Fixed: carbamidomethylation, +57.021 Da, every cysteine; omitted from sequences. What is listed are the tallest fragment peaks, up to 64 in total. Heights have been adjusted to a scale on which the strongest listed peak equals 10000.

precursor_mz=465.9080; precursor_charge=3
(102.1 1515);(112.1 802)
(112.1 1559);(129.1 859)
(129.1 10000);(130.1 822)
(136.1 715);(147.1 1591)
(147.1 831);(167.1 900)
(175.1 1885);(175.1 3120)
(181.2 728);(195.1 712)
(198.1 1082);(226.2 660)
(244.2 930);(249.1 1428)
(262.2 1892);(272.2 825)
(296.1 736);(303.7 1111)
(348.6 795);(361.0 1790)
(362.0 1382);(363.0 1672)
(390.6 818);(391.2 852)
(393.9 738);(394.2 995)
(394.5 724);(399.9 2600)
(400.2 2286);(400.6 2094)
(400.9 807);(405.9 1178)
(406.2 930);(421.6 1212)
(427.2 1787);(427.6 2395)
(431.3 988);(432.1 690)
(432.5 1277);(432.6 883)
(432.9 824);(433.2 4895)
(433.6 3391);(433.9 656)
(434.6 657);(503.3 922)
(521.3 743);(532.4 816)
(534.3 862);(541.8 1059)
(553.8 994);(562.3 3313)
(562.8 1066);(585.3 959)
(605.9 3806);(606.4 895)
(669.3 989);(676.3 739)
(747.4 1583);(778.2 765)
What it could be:
#1 KGMT[Phospho]PLALAAGTGK 75%
#2 anything else 25%
What each peak is:
- 129.1: y1-H2O
- 147.1: y1
- 249.1: b5-H3PO4²⁺
- 390.6: b7²⁺
- 400.2: b4-H3PO4
- 433.6: precursor-H3PO4³⁺
- 605.9: y12²⁺

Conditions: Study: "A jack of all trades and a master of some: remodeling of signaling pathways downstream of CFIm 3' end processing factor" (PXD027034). This sample is of Homo sapiens origin. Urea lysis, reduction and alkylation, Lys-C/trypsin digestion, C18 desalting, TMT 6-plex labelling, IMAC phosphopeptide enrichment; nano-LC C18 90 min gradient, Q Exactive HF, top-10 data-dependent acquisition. Experimental condition: material: cultured cells (cell line). The measurements were made on Q Exactive HF. The fragment scans are low resolution (about ±0.5 m/z).